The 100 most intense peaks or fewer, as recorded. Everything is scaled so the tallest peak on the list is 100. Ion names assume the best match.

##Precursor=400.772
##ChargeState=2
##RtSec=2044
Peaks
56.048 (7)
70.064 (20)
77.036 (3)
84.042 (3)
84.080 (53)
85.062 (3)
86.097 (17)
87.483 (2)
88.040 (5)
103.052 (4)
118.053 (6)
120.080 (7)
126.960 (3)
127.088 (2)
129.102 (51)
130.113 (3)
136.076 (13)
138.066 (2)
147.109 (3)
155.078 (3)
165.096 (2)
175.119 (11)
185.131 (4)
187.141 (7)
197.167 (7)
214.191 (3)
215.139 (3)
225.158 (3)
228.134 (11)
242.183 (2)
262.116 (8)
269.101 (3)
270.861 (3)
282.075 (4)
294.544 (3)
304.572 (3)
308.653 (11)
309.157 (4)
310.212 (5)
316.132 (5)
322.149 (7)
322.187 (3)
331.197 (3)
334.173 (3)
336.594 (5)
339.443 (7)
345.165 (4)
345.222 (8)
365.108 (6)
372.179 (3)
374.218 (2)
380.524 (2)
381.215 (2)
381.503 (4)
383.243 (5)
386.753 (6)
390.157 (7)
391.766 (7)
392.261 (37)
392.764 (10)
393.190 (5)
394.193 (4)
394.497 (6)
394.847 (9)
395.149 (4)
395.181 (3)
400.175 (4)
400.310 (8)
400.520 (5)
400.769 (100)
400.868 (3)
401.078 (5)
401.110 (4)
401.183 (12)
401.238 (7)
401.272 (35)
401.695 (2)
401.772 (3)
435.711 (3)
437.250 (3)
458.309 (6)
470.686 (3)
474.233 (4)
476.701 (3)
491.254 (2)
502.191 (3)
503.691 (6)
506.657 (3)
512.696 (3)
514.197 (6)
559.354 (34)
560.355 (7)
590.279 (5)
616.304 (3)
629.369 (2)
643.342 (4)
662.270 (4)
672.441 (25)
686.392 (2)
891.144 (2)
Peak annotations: 175.119 y1; 345.222 y3; 458.309 y4; 559.354 y5; 672.441 y6; 242.183 b2; 225.158 b2-NH3; 214.191 a2; 391.766 parent-H2O(2+); 392.261 parent-NH3(2+); 400.769 parent(2+); 84.080 Imm-K-NH3; 86.097 Imm-L/I; 392.764 parent-NH3(2+) M+1; 560.355 y5 M+1
Candidates:
1. KITLIGR: near certain, 99%
Intensity explained: 41%; Organism: Haloferax mediterranei

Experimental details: Organism: Haloferax mediterranei ATCC 33500. Sample details: strain: R-4 (ATCC 33500); material: membrane fraction (detergent micelles); genotype: wild type; treatment: anaerobic with 50 mM nitrate (denitrifying); time: 6 days anaerobic incubation; medium: 20% salt water with 0.5% yeast extract; extract: Triton X-100 solubilised membrane proteins; method: reversed-phase peptide LC, positive ESI QTOF, Auto MS/MS. Proteins were cut into peptides with trypsin. Fragmentation mode: CID.